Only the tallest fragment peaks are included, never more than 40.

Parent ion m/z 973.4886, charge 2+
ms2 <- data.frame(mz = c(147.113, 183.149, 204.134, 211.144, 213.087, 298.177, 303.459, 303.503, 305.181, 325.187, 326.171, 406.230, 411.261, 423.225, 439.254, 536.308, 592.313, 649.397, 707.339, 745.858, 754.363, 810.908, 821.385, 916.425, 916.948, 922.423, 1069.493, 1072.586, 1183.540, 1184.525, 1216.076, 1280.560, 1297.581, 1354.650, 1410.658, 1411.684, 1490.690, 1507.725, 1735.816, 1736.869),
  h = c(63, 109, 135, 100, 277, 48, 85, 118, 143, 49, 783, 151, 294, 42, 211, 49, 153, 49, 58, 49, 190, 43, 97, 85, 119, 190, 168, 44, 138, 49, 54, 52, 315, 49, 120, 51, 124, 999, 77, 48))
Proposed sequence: IPDLPINNFTNDWTTGK
Certainty: 99%
Not ruled out: none close
Monoisotopic mass: 1944.9581 Da
Precursor error: +2.3 ppm
Explained intensity: 91%
Cleavages seen: 16 of 16
Order not shown by the fragments: none
Peaks accounted for:
m/z 1507.725: y13
m/z 326.171: b3
m/z 1297.581: y11
m/z 411.261: a4
m/z 213.087: internal PD
m/z 439.254: b4
m/z 754.363: y13^2
m/z 922.423: y8
m/z 1069.493: y9
m/z 592.313: y5
m/z 406.230: y4
m/z 305.181: y3
m/z 1183.540: y10
m/z 204.134: y2
m/z 1490.690: y13-17
m/z 1410.658: y12
m/z 916.948: y16^2
m/z 183.149: a2
m/z 211.144: b2
m/z 821.385: y7
m/z 1735.816: y15
m/z 147.113: y1
m/z 707.339: y6
m/z 1280.560: y11-17
m/z 536.308: b5
m/z 325.187: internal PIN
m/z 1354.650: b12
m/z 649.397: b6
m/z 745.858: y13-17^2
m/z 298.177: a3
m/z 810.908: y14^2
m/z 423.225: internal PDLP

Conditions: The sample was sourced from Drosophila melanogaster. The study examines how synthetic foldamers that mimic double-stranded DNA affect the chromatin-bound proteome, with a focus on interference with the origin recognition complex. Drosophila cells were grown with 10 µM foldamer or without foldamer for 48 h, then separated into subcellular fractions for proteomic comparison. Sample conditions: material: cultured cells; medium: Schneider's Drosophila medium; time: 48 h. Peptides were produced with trypsin as the protease. Fragment spectra were generated by HCD and measured on Q Exactive HF.